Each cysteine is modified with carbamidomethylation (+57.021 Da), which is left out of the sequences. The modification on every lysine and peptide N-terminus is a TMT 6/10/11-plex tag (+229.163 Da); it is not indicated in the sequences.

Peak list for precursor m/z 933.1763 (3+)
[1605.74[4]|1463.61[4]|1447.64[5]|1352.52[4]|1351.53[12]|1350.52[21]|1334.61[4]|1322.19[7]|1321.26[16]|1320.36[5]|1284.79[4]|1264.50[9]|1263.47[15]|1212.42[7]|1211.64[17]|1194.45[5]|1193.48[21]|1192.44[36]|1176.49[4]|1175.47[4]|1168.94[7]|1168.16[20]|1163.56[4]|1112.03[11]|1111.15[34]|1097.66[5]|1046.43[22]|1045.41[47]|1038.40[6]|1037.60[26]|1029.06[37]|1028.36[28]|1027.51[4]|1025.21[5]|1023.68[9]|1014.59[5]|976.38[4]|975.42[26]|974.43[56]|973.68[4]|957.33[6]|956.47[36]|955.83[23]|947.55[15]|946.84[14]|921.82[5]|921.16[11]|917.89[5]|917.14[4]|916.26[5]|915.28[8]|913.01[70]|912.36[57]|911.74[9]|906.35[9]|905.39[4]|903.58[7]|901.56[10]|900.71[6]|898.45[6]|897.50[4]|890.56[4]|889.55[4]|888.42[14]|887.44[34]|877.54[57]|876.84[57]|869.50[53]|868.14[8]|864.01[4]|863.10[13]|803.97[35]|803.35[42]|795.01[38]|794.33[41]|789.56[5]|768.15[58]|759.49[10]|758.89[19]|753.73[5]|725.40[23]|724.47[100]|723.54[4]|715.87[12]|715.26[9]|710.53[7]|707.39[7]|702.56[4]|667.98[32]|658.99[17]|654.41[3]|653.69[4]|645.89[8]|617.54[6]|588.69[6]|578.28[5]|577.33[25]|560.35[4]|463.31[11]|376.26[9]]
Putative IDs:
* KGEQTSSGTLSAFASYFNSK: 99%
Calculated monoisotopic mass: 2796.4903 Da
Error: +6.0 ppm
Intensity explained: 56%
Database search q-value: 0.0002
Neutral mass: 2796.507 Da
Matched peaks: y1 (376.26), y2 (463.31), y3-17 (560.35), y3 (577.33), y3 isotope (578.28), b8^2+ (617.54), b9^2+ (667.98), y4-17 (707.39), b10-18^2+ (715.26), y4 or b10^2+ (724.47), b11-18^2+ (758.89), b11^2+ (768.15), b12^2+ (803.35), b13^2+ (876.84), y5 (887.44), y5 isotope (888.42), y15^2+ (898.45), b4 (901.56), b14^2+ (912.36), b15^2+ (955.83), y6 (974.43), y6 isotope (975.42), y7-18 (1027.51), y7-17 or b16-18^2+ (1028.36), b16^2+ (1037.60), y7 (1045.41), y7 isotope (1046.43), b17^2+ (1111.15), b18^2+ (1168.16), b7 (1176.49), y8 (1192.44), y8 isotope (1193.48), b19^2+ (1211.64), y9 (1263.47), y9 isotope (1264.50), b9 (1334.61), y10 (1350.52), y10 isotope (1351.53), b10 (1447.64), y11 (1463.61), b12 (1605.74)

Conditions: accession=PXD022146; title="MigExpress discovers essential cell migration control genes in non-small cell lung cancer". Material from Homo sapiens was analysed. Recorded for this sample: material: cultured cells (cell lysate); medium: RPMI with 10% FBS. The digestion used trypsin. Acquisition details: instrument Orbitrap Fusion Lumos, fragmentation CID. The fragment scans are low resolution (about ±0.5 m/z).